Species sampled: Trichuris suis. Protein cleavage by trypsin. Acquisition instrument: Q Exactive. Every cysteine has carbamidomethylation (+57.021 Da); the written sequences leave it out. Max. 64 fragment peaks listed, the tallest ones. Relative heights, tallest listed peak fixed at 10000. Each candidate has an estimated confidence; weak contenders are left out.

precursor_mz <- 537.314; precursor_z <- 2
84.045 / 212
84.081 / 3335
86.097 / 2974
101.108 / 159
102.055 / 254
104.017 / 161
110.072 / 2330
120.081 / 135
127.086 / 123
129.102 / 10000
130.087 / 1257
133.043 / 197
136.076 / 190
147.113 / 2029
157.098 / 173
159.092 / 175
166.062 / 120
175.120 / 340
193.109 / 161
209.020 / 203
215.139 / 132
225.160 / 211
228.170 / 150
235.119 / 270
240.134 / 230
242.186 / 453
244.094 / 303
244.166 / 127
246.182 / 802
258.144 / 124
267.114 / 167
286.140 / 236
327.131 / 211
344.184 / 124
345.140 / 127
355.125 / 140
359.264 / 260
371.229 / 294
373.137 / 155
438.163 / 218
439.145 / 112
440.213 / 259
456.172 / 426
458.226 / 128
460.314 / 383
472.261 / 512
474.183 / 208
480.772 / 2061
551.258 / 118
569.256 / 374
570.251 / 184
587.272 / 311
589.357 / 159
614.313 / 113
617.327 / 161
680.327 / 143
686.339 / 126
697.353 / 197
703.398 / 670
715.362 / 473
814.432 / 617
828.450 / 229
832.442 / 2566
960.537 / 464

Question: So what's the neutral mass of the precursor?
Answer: That works out to 1072.613 Da: (m/z − 1.00728) × 2.

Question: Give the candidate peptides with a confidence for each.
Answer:
  IKENETLVK [99%]

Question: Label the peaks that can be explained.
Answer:
imm. E-H2O 84.045
imm. K-NH3 84.081
imm. L/I 86.097
imm. K 101.108
imm. E 102.055
y1-H2O 129.102
y1-NH3 130.087
y1 147.113
int. TL 215.139
b2-NH3 225.160
y2-H2O 228.170
int. KE-H2O 240.134
b2 242.186
int. EN 244.094
y2 246.182
int. KE 258.144
int. NET-H2O 327.131
int. ETL 344.184
int. NET 345.140
int. ENE-H2O 355.125
y3 359.264
b3 371.229
int. ENE 373.137
int. NETL 458.226
y4 460.314
y8-NH3++ 472.261
int. ENET 474.183
y8++ 480.772
y5 589.357
b5 614.313
b6-H2O 697.353
y6 703.398
b6 715.362
y7-H2O 814.432
b7 828.450
y7 832.442
y8 960.537

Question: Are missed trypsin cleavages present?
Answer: No cut occurred after K2, so the count is 1.

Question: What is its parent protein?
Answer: phosphoglycerate mutase (2,3-diphosphoglycerate-independent) (M513_06994, A0A085M4K3), residues 92 to 100; number of other genes with the same peptide: 1.

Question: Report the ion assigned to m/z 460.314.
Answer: Ion y4 is the peak at m/z 460.314: the last 4 residues (TLVK), charge 1+.

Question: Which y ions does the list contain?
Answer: y1, y2, y3, y4, y5, y6, y7 and y8.